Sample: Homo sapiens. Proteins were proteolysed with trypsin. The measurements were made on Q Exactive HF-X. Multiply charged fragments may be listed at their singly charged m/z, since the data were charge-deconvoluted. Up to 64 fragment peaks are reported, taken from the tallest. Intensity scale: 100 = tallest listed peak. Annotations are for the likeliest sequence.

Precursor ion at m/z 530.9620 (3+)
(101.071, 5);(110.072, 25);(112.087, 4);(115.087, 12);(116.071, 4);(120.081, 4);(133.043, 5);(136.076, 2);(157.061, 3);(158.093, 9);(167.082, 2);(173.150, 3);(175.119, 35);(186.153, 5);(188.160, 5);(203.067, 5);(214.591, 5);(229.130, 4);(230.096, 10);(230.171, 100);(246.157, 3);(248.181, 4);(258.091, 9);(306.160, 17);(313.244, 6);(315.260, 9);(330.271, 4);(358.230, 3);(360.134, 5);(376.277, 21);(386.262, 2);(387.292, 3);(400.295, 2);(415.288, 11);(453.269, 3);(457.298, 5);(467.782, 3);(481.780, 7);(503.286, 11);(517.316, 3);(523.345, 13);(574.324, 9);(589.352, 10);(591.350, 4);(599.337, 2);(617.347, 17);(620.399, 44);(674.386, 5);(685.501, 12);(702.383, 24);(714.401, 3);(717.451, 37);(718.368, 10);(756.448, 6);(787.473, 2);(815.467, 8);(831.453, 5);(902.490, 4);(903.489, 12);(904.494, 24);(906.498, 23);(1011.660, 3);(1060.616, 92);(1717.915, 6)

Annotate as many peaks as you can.
m/z 376.277: y1 +K[TMT6plex]
m/z 523.345: y2 +F
m/z 620.399: y3 +P
m/z 717.451: y4 +P
m/z 203.067: b2 +SD
m/z 617.347: b4 +GK[TMT6plex]
m/z 714.401: b5 +P
m/z 599.337: b4-H2O
m/z 589.352: a4
m/z 120.081: imm F
m/z 133.043: imm C(cam)
m/z 230.171: whole tag

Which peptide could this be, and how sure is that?
SDGK[TMT6plex]PC[Carbamidomethyl]PPFK[TMT6plex]
Certainty: firm, 99%
Other contenders: n/a